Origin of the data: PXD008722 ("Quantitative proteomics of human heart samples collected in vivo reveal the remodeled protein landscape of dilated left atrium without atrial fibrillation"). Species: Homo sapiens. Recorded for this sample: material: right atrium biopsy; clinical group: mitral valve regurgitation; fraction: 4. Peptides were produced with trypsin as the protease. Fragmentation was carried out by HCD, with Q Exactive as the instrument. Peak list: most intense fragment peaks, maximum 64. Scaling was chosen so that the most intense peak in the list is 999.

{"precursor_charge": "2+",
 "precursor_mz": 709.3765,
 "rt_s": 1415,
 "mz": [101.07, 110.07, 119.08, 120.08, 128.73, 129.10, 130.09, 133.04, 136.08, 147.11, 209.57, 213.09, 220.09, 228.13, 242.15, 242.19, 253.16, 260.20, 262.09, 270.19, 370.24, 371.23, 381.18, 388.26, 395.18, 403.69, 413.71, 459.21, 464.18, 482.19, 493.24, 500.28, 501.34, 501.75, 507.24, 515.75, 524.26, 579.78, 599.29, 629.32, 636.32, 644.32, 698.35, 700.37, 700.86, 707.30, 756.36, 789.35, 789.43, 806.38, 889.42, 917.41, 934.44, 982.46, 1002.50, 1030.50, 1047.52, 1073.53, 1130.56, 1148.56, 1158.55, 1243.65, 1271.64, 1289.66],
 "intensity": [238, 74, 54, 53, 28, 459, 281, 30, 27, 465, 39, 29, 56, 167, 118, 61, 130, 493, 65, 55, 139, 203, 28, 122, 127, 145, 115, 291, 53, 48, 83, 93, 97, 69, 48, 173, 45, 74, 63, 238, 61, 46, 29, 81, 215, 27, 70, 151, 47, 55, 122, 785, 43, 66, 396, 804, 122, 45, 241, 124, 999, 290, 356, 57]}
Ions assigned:
147.11 y1+ +K
260.20 y2+ +L
388.26 y3+ +Q
501.34 y4+ +L
789.43 y6+ +C(cam)Q
1047.52 y8+ +EE
524.26 y8++
1148.56 y9+ +T
270.19 b2+ +LR
500.28 b4+ +TE
629.32 b5+ +E
789.35 b6+ +C(cam)
395.18 b6++
917.41 b7+ +Q
459.21 b7++
1030.50 b8+ +L
515.75 b8++
1158.55 b9+ +Q
579.78 b9++
1271.64 b10+ +L
636.32 b10++
129.10 y1-H2O+
130.09 y1-NH3+
242.19 y2-H2O+
370.24 y3-H2O+
371.23 y3-NH3+
1130.56 y9-H2O+
644.32 y10-NH3++
253.16 b2-NH3+
507.24 b8-NH3++
889.42 a7+
1002.50 a8+
1243.65 a10+
700.37 p-H2O++
700.86 p-NH3++
242.15 internal-QL
101.07 imm(Q)
133.04 imm(C(cam))
Peptide: LRTEEC(cam)QLQLK
Confidence: 0.99
Error: -0.7 ppm; Explained intensity: 85%; Bonds covered: 9 of 10; Protein match: Protein phosphatase 1 regulatory subunit 21 (PPP1R21, Q6ZMI0); Neutral mass: 1416.738 Da; Order not fixed by the main ion series: L1-R2